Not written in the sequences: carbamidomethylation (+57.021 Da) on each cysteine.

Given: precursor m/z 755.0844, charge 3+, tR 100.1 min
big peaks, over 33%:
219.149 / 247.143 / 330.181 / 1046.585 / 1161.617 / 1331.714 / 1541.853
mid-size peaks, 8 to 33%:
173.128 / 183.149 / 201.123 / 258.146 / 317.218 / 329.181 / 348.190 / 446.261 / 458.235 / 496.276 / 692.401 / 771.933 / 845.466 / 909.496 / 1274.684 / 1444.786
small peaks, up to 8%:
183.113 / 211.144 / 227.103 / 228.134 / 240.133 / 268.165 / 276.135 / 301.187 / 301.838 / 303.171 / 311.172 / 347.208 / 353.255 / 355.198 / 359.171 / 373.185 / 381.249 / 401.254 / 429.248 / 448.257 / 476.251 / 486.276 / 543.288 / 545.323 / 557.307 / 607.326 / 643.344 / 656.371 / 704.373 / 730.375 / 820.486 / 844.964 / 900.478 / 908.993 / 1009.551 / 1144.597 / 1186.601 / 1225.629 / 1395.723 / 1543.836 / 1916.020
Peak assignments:
| m/z | ion |
|---|---|
| 173.128 | int. VT-CO |
| 183.113 | int. VT-H2O |
| 183.149 | int. PI-CO |
| 201.123 | int. VT |
| 211.144 | int. PI |
| 219.149 | a2 |
| 227.103 | int. PE |
| 228.134 | int. VGA |
| 240.133 | int. EK-H2O |
| 247.143 | b2 |
| 258.146 | int. EK |
| 268.165 | int. PIG |
| 276.135 | int. GAF |
| 317.218 | y3 |
| 329.181 | int. TVGA |
| 330.181 | b3-H2O |
| 348.190 | b3 |
| 355.198 | int. PEK |
| 373.185 | int. GAFP |
| 381.249 | int. PIGI |
| 429.248 | b4-H2O |
| 446.261 | y4 |
| 486.276 | b5-H2O |
| 496.276 | int. PIGID |
| 545.323 | y5 |
| 557.307 | b6-H2O |
| 692.401 | y6 |
| 704.373 | b7-H2O |
| 730.375 | int. PEKFVE |
| 820.486 | y7 |
| 844.964 | y15++ |
| 900.478 | b17-H2O++ |
| 908.993 | y17++ |
| 909.496 | b17++ |
| 1046.585 | y9 |
| 1144.597 | y10-NH3 |
| 1161.617 | y10 |
| 1274.684 | y11 |
| 1331.714 | y12 |
| 1444.786 | y13 |
| 1541.853 | y14 |
| 1916.020 | y18 |
Putative peptide: FVTVGAFPIGIDPEKFVEGLK
Reliability: 0.99
Mods: none | Elemental formula: C109H167N23O29 | Calculated monoisotopic mass: 2262.2300 Da | Precursor error: +0.6 ppm | Backbone bonds with an ion: 15 of 20 | Source protein: Trehalose-6-phosphate synthase (SMACR_06043, A0A8S8ZHB7) | Precursor neutral mass: 2262.231 Da | Order taken from the database: F1-V2, G5-A6, P13-E14, G19-K21

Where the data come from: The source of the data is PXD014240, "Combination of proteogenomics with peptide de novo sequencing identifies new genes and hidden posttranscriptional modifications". The material is from Sordaria macrospora. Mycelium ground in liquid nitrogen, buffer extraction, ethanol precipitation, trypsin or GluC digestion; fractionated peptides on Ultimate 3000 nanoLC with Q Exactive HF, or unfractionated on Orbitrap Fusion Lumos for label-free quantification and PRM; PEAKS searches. Recorded for this sample: strain: R19027 (wild type); genotype: wild type; genome: PRJNA391581; material: mycelium; time: 7 days; medium: BMM liquid medium; method: trypsin digestion, pH 8. Digestion enzyme: trypsin.